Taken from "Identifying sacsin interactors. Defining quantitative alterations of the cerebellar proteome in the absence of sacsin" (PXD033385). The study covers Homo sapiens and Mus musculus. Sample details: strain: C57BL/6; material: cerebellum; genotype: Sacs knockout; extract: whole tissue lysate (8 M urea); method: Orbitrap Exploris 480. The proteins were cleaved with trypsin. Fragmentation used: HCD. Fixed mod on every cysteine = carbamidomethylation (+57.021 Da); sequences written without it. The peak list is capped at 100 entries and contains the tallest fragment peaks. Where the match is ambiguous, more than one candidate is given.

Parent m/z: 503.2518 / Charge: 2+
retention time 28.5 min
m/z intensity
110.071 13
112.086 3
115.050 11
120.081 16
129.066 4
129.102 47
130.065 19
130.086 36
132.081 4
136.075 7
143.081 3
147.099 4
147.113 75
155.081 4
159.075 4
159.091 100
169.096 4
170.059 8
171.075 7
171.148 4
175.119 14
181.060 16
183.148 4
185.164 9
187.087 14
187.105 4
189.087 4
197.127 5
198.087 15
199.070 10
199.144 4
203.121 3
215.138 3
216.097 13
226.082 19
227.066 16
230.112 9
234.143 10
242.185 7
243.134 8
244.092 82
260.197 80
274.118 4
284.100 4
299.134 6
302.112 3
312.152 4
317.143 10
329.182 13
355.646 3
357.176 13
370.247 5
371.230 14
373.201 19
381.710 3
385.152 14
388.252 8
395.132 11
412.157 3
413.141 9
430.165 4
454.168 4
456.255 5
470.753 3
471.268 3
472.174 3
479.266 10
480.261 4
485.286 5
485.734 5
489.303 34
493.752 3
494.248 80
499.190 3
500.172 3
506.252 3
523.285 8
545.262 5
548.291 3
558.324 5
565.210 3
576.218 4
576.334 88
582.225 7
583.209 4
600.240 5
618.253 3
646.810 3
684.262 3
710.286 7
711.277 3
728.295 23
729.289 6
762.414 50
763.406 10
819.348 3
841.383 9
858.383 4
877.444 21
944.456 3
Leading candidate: QDWSTQIK [confident, 99%]
Elemental formula: C44H68N12O15
Calculated monoisotopic mass: 1004.4927 Da
Precursor error: -3.6 ppm
Matched intensity: 69%
Bonds covered: 7 of 7
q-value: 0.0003
Measured neutral mass: 1004.489 Da
Peptide ends: one end was not made by the enzyme
Residues the ladder does not order: none
Interpreted peaks: 159.091 is imm W | 576.334 is y5 | 244.092 is b2 | 260.197 is y2 | 494.248 is precursor-H2O^2 | 147.113 is y1 | 762.414 is y6 | 129.102 is y1-H2O | 130.086 is y1-NH3 | 489.303 is y4 | 728.295 is b6-H2O | 877.444 is y7 | 226.082 is b2-H2O | 373.201 is y6-NH3^2 | 227.066 is b2-NH3 | 371.230 is y3-NH3 | 216.097 is a2 | 317.143 is internal STQ | 841.383 is b7-H2O | 413.141 is b3-NH3 | 230.112 is internal TQ | 388.252 is y3 | 171.075 is internal ST-H2O | 242.185 is y2-H2O | 299.134 is internal STQ-H2O | 729.289 is b6-NH3 | 558.324 is y5-H2O | 370.247 is y3-H2O | 600.240 is b5-H2O | 189.087 is internal ST | 274.118 is internal WS | 618.253 is b5 | 500.172 is b4-NH3 | 412.157 is b3-H2O | 499.190 is b4-H2O | 381.710 is y6^2 | 302.112 is internal DW